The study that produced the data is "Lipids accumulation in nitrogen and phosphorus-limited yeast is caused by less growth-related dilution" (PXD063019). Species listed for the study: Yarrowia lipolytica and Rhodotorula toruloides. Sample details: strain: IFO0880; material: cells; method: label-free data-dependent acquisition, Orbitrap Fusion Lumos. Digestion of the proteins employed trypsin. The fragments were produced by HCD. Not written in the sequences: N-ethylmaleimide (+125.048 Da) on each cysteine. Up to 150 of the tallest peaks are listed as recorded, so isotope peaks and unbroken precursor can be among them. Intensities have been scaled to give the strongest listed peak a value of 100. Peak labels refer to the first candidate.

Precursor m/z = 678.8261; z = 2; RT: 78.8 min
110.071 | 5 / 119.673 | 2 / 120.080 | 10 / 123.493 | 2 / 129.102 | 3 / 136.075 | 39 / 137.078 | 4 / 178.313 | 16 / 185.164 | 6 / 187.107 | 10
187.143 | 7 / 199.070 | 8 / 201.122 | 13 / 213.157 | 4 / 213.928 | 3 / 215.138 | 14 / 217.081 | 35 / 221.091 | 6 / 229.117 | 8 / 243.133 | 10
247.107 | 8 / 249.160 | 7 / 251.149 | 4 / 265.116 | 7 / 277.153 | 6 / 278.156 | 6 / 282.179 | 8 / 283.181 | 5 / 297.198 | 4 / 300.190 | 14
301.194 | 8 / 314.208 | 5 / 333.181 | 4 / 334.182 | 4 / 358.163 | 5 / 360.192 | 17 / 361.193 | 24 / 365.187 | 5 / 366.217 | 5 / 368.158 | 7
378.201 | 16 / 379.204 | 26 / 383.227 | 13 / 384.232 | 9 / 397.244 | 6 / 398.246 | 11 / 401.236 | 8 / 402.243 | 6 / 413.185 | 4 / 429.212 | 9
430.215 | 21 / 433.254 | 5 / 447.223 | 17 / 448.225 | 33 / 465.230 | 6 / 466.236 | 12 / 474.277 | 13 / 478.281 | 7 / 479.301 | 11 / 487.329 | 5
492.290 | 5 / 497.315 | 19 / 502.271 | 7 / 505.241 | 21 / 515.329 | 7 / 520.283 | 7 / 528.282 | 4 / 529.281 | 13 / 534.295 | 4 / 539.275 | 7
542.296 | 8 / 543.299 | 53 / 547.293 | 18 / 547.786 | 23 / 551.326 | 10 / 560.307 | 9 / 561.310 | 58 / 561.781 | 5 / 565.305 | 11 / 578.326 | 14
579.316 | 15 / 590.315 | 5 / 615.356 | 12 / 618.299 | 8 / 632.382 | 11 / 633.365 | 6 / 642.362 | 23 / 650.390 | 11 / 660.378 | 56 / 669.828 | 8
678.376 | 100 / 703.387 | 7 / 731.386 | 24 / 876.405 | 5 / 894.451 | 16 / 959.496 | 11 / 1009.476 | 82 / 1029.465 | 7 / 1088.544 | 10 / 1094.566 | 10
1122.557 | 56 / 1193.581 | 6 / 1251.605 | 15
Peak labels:
876.41	y(7)
1193.58	y(10)
221.09	b(2)
368.16	b(3)
618.30	b(5)
731.39	b(6)
894.45	b(7)
1009.48	b(8)
505.24	b(8)++
1122.56	b(9)
561.78	b(9)++
1251.61	b(10)
217.08	y(2)-H2O
703.39	a(6)
1094.57	a(9)
669.83	prec-H2O++
110.07	imm H
120.08	imm F
136.08	imm Y
137.08	imm Y M+1
Candidate peptides:
- YGFIHLYDLES (0.99)
Modifications: none; Explained intensity: 26%; Bond coverage: 10 of 10; Neutral mass: 1355.638 Da; Specificity: one end was not made by the enzyme